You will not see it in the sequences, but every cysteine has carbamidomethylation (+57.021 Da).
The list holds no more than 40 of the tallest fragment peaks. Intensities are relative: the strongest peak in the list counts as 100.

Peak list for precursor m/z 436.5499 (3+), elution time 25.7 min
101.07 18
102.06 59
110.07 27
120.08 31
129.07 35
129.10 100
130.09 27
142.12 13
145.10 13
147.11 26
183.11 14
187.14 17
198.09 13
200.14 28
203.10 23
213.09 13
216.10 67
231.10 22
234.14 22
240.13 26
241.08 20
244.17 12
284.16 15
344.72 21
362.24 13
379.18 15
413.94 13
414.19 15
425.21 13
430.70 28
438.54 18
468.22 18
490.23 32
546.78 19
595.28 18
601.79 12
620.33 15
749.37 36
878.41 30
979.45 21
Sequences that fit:
- TNLTEEEEKSK (confidence 99%)
PTMs: none | Chemical formula: C53H90N14O24 | Monoisotopic mass: 1306.6252 Da | Mass error: +2.0 ppm | Intensity explained: 54% | Backbone bonds with an ion: 8 of 10 | From protein: Myosin-9 (MYH9, P35579) | Residues: 1006-1016 | Species: Homo sapiens | Precursor neutral mass: 1306.628 Da | Order not shown by the fragments: T1-N2
Identified fragments:
mz,ion
102.06,immonium E
129.10,y1-H2O
130.09,y1-NH3
147.11,y1
198.09,b2-H2O
216.10,b2
234.14,y2
362.24,y3
430.70,y7-H2O 2+
490.23,y8 2+
546.78,y9 2+
595.28,y10-NH3 2+
620.33,y5
749.37,y6
878.41,y7
979.45,y8

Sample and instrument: The sample is from Homo sapiens. The sample: material: peripheral blood mononuclear cell nuclear extract; treatment: none (nuclear proteome); extract: nuclear extract, FASP digest; method: label-free, UPS2 spike-in. Ions fragmented via HCD.